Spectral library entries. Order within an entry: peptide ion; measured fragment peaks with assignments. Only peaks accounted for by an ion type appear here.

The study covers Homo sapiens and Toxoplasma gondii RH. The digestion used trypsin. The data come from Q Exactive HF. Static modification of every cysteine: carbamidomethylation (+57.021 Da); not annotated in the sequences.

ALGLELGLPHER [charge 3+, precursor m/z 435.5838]
[
- 143.12 = 7 <int(LG-28)>
- 157.13 = 9 <a2>
- 171.11 = 4 <int(LG)>
- 175.12 = 4 <y1>
- 185.13 = 2 <b2>
- 215.14 = 3 <int(LE-28)>
- 225.12 = 1 <int(LE-18)>
- 235.12 = 2 <int(PH)>
- 242.15 = 2 <b3>
- 243.13 = 1 <int(LE)>
- 269.64 = 5 <y4(2+)>
- 300.16 = 6 <int(GLE)>
- 304.16 = 2 <y2>
- 354.69 = 1 <y6(2+)>
- 364.16 = 1 <int(PHE)>
- 411.24 = 3 <y7(2+)>
- 441.22 = 5 <y3>
- 466.75 = 2 <y8-18(2+)>
- 521.25 = 10 <y4-17>
- 538.27 = 80 <y4>
- 560.81 = 1 <y10(2+)>
- 651.36 = 12 <y5>
- 691.35 = 5 <y6-17>
- 708.38 = 100 <y6>
- 821.46 = 62 <y7>
- 932.49 = 10 <y8-18>
- 950.50 = 41 <y8>
]
How sure: 99%

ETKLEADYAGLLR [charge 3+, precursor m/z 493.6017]
[
- 136.08 = 17 <imm(Y)>
- 175.12 = 10 <y1>
- 242.15 = 3 <int(AGL)>
- 271.18 = 6 <y2-17>
- 288.20 = 5 <y2>
- 341.18 = 2 <b3-18>
- 401.29 = 6 <y3>
- 441.28 = 4 <y4-17>
- 454.27 = 13 <b4-18>
- 458.31 = 100 <y4>
- 472.28 = 3 <b4>
- 512.32 = 4 <y5-17>
- 529.35 = 78 <y5>
- 583.31 = 21 <b5-18>
- 654.34 = 16 <b6-18>
- 692.42 = 22 <y6>
- 769.37 = 35 <b7-18>
- 787.39 = 24 <b7>
- 807.44 = 9 <y7>
]
How sure: 99%

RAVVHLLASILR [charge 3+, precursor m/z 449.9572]
[
- 110.07 = 9 <imm(H)>
- 143.12 = 3 <int(AV-28)>
- 171.11 = 3 <int(AV)>
- 175.12 = 14 <y1>
- 282.17 = 34 <b5(2+)>
- 288.20 = 5 <y2>
- 338.72 = 15 <b6(2+)>
- 398.29 = 11 <a4>
- 426.28 = 54 <b4>
- 435.27 = 7 <int(HLLA)>
- 465.29 = 6 <b9-18(2+)>
- 488.32 = 13 <y4>
- 535.35 = 13 <a5>
- 559.36 = 64 <y5>
- 563.34 = 73 <b5>
- 672.44 = 100 <y6>
- 785.52 = 45 <y7>
]
How sure: 99%